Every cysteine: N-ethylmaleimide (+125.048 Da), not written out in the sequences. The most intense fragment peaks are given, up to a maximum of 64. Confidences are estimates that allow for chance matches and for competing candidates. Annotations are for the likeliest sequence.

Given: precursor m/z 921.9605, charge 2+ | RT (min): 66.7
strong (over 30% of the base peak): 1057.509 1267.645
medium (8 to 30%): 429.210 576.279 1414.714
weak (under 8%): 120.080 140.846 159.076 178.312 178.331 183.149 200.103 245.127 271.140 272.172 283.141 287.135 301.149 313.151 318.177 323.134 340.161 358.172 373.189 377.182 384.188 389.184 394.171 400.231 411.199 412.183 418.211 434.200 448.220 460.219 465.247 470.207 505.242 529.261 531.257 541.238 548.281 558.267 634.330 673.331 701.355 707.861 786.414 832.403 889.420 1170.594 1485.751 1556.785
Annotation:
- 272.172: y2
- 400.231: y3
- 701.355: y6
- 832.403: y7
- 889.420: y8
- 1057.509: y10
- 529.261: y10^2+
- 1170.594: y11
- 1267.645: y12
- 634.330: y12^2+
- 1414.714: y13
- 707.861: y13^2+
- 1485.751: y14
- 1556.785: y15
- 159.076: b2
- 287.135: b3
- 358.172: b4
- 429.210: b5
- 576.279: b6
- 673.331: b7
- 786.414: b8
- 340.161: b4-H2O
- 411.199: b5-H2O
- 412.183: b5-NH3
- 558.267: b6-H2O
- 548.281: a6
- 200.103: internal AQ
- 245.127: internal FP
- 271.140: internal AQA
- 418.211: internal QAAF
- 120.080: imm(F)
Candidate: SAQAAFPIPAGMTAEQPR
Confidence: 99%
Modified residues: none; Mass error: -1.6 ppm

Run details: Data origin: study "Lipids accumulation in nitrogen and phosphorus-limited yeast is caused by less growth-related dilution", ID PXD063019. Organisms in this study: Yarrowia lipolytica and Rhodotorula toruloides. Sample conditions: strain: IFO0880; material: cells; method: label-free data-dependent acquisition, Orbitrap Fusion Lumos. Protease for the digest: trypsin. How were the ions fragmented? By HCD.